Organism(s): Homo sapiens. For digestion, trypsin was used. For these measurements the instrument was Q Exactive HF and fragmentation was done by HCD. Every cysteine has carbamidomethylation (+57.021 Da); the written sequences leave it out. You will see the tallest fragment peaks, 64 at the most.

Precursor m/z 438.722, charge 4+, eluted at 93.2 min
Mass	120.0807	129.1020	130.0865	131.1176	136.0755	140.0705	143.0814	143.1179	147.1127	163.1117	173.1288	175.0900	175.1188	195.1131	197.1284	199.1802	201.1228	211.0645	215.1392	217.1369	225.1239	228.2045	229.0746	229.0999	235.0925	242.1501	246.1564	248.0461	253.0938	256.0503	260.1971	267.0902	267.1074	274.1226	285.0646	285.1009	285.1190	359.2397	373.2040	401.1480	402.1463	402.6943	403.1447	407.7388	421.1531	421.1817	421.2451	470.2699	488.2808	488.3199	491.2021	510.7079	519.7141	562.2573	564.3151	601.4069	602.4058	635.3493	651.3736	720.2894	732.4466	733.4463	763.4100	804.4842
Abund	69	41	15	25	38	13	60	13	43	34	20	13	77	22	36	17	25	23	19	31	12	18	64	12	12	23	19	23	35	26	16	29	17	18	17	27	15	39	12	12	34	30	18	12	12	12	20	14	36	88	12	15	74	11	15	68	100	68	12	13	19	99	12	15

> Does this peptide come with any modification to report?
Modifications to report: none.

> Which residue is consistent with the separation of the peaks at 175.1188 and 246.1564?
The gap equals 71.0376 and corresponds to alanine (A), which has a residue mass of 71.0371.

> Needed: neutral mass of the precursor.
Computed: 1750.859 Da. Method: (m/z − 1.00728) × 4.

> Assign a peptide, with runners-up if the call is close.
DHMAQHFNGLLEIAR, 99%

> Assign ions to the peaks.
immonium F (120.08); y1 (175.12); y2 (246.16); b2 (253.09); y3 (359.24); y4-H2O (470.27); y4 (488.28); b8++ (491.20); b9-H2O++ (510.71); b9++ (519.71); b6 (720.29)
Likely co-fragmented peptide: AAMLSLLR (2+), giving b2 (143.08); b3 (274.12); y4 (488.32); y5 (601.41); y6 (732.45)